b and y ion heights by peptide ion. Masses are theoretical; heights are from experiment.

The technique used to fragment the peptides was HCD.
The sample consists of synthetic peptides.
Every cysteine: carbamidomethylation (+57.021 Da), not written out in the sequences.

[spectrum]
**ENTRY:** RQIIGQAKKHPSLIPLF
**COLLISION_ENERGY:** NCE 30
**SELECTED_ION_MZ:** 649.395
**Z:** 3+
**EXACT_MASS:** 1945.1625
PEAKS
785.981=100 (b(14)^2)
786.476=81 (y(7))
376.223=55 (y(3))
166.086=40 (y(1))
729.439=12 (b(13)^2)
279.170=9 (y(2))
891.049=8 (b(16)^2)
629.381=3 (b(11)^2)
696.415=3 (b(6))
512.325=2 (b(9)^2)
767.452=2 (b(7))
895.538=2 (y(16)^2)
895.547=2 (b(8))
398.251=2 (b(3))
511.335=2 (b(4))
1023.642=2 (b(9))
1160.701=1 (b(10))
489.307=1 (y(4))
568.357=1 (b(5))
672.897=1 (b(12)^2)

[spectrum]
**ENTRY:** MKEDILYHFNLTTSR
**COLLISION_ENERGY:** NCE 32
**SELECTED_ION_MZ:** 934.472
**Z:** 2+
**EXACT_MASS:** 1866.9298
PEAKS
975.501=100 (y(8))
1138.564=94 (y(9))
1251.648=68 (y(10))
838.442=55 (y(7))
504.212=29 (b(4))
617.296=25 (b(5))
691.373=25 (y(6))
804.904=20 (y(13)^2)
1364.732=18 (y(11))
730.380=17 (b(6))
260.143=17 (b(2))
1479.759=16 (y(12))
589.289=15 (b(9)^2)
1608.802=15 (y(13))
868.952=15 (y(14)^2)
389.185=14 (b(3))
893.444=14 (b(7))
1030.503=12 (b(8))
488.254=11 (y(8)^2)
740.383=11 (y(12)^2)
464.246=10 (y(4))
682.870=10 (y(11)^2)
175.119=10 (y(1))
577.330=9 (y(5))
363.199=8 (y(3))
626.328=7 (y(10)^2)
569.786=7 (y(9)^2)
1177.571=5 (b(9))
262.151=4 (y(2))
1404.698=4 (b(11))
1291.614=3 (b(10))
1505.746=2 (b(12))

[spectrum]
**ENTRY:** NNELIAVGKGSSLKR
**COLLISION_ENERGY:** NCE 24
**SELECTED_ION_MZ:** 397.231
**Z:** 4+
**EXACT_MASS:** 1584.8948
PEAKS
372.568=100 (y(11)^3)
501.806=97 (y(10)^2)
334.873=50 (y(10)^3)
466.288=42 (y(9)^2)
416.754=41 (y(8)^2)
410.263=34 (y(12)^3)
558.348=32 (y(11)^2)
614.890=11 (y(12)^2)
229.093=9 (b(2))
491.291=8 (y(14)^3)
311.194=7 (y(9)^3)
453.277=7 (y(13)^3)
647.383=7 (y(6))
175.119=7 (y(1))
358.136=6 (b(3))
278.171=4 (y(8)^3)
324.195=3 (y(6)^2)
471.220=3 (b(4))
832.500=2 (y(8))
679.412=2 (y(13)^2)
303.214=1 (y(2))
590.362=1 (y(5))
655.341=1 (b(6))
470.267=1 (b(9)^2)
584.304=1 (b(5))
152.111=1 (y(2)^2)